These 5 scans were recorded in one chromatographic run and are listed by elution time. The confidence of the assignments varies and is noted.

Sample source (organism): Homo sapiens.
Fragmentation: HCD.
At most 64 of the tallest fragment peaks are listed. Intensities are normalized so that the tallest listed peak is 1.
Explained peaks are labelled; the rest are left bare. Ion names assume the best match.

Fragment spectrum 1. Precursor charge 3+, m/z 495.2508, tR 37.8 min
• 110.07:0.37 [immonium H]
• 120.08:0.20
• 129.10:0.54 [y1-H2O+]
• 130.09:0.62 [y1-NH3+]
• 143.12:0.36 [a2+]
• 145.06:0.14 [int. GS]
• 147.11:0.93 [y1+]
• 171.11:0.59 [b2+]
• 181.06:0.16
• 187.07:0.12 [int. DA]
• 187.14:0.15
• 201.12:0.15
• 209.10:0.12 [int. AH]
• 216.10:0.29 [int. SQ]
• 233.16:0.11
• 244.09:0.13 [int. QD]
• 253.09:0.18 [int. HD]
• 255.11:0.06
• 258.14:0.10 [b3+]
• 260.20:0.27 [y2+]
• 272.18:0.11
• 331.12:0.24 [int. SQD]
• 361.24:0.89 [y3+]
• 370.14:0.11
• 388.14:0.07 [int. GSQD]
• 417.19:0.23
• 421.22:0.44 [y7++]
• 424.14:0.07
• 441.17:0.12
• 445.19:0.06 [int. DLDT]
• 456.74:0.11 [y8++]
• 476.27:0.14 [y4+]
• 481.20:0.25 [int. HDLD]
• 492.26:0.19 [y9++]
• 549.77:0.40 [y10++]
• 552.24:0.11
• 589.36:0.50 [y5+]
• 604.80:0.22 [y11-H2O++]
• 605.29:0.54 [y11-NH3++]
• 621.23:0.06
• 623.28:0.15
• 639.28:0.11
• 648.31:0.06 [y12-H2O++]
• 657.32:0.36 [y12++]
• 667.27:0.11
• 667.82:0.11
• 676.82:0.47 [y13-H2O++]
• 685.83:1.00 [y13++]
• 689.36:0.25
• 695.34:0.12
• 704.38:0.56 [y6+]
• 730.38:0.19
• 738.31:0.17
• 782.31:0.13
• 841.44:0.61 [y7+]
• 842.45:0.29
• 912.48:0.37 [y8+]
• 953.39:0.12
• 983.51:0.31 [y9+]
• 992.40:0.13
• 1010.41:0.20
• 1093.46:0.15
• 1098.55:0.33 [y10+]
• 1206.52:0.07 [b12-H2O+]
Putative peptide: LGSQDAAHDLDTLK
Estimated probability: 0.99

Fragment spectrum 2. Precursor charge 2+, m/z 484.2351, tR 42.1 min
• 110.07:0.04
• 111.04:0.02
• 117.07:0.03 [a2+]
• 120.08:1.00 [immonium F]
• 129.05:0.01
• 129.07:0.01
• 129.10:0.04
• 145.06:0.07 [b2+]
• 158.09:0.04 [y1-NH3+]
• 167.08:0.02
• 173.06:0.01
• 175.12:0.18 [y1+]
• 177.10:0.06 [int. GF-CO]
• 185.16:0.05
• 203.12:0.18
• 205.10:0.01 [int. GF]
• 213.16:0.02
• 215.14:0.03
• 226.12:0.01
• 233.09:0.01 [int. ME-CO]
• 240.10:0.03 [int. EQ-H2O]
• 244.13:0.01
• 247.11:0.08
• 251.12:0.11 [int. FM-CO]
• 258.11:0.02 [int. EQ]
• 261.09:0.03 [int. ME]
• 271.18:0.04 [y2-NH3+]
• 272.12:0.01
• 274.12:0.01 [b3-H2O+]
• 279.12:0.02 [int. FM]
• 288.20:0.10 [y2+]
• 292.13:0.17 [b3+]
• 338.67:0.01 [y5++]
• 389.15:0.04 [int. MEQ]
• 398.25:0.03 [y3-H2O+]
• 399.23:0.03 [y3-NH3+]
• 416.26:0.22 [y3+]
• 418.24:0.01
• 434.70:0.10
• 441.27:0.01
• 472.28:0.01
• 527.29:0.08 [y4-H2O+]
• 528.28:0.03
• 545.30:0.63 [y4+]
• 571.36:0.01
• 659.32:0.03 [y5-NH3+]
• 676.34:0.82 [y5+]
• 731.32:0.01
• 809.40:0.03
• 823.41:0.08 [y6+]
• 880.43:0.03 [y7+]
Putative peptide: SGFMEQLR
Estimated probability: 0.99

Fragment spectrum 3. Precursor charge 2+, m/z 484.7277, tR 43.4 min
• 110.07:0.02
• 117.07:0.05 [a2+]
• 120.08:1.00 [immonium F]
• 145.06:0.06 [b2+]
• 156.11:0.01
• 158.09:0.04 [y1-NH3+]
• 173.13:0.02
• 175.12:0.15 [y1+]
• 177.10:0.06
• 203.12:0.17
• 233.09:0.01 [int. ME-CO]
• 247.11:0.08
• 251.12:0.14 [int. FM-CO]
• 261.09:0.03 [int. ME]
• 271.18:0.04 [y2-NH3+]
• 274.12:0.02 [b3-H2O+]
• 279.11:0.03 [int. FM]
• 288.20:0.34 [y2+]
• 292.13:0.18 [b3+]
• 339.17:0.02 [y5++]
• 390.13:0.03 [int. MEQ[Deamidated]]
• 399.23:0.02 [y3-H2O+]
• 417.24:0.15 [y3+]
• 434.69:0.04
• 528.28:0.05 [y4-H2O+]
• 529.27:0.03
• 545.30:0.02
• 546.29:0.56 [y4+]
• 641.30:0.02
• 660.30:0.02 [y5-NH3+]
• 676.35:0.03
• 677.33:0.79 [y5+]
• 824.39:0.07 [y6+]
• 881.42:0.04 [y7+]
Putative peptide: SGFMEQ[Deamidated]LR
Estimated probability: 0.99

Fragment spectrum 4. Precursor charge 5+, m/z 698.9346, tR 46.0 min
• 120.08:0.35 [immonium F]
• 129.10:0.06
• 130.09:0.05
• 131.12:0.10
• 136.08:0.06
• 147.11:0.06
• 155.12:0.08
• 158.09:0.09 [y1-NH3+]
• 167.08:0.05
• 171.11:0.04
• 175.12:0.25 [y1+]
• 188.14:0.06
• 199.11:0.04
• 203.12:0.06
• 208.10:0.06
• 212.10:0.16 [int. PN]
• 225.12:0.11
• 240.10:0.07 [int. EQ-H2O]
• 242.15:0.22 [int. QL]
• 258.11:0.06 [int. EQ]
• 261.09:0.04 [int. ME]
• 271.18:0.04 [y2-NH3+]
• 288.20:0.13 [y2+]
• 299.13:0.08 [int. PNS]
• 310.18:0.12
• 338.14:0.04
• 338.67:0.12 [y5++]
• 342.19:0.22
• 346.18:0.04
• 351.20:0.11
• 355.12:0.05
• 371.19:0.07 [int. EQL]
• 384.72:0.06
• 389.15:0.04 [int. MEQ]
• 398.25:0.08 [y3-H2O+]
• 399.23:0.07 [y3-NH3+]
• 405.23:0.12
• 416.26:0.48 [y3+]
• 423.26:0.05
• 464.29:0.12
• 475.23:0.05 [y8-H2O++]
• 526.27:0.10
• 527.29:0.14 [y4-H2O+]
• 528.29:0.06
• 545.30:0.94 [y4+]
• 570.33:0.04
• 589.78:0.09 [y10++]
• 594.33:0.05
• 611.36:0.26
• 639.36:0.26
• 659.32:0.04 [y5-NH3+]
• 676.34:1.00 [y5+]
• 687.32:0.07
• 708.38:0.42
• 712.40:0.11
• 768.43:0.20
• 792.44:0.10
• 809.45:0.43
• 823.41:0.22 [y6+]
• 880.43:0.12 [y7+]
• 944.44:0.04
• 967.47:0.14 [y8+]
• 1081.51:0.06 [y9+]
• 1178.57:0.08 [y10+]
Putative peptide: SEQTSFTSAFSLVKN[Deamidated]ARPSIC[Carbamidomethyl]PNSGFMEQLR
Estimated probability: 0.40
Next best: SEQTSFTSAFSLVKNARPSIC[Carbamidomethyl]PNSGFMEQLR isolated at M+1 (0.30); SEQ[Deamidated]TSFTSAFSLVKNARPSIC[Carbamidomethyl]PNSGFMEQLR (0.20)

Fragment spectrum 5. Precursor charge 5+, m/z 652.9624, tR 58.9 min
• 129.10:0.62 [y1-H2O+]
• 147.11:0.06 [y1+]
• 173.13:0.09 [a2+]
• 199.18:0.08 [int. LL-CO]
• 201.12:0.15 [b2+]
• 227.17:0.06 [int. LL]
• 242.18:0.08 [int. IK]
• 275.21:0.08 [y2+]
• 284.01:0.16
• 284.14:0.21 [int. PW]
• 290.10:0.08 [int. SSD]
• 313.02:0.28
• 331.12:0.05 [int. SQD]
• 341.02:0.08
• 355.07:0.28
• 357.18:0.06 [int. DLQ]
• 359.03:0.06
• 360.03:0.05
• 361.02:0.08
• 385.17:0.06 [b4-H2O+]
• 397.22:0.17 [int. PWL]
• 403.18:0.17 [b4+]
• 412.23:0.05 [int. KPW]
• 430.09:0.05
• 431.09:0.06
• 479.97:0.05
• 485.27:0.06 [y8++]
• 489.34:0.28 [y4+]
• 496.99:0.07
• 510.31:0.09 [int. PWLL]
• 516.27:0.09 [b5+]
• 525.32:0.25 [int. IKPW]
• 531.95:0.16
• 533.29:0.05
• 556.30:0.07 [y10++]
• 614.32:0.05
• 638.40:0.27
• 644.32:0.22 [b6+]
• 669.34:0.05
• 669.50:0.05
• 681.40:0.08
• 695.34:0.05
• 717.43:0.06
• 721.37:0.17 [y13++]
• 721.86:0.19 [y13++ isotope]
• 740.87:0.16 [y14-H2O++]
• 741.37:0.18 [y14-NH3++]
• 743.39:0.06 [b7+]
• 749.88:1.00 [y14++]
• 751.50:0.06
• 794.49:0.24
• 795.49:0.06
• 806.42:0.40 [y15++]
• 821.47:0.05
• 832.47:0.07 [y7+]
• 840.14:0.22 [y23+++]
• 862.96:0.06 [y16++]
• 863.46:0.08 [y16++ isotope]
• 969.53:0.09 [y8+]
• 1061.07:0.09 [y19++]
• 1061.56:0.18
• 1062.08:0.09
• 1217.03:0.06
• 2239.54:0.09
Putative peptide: LSSDLQVGVIKPWLLLGSQDAAHDLDTLKK
Estimated probability: 0.99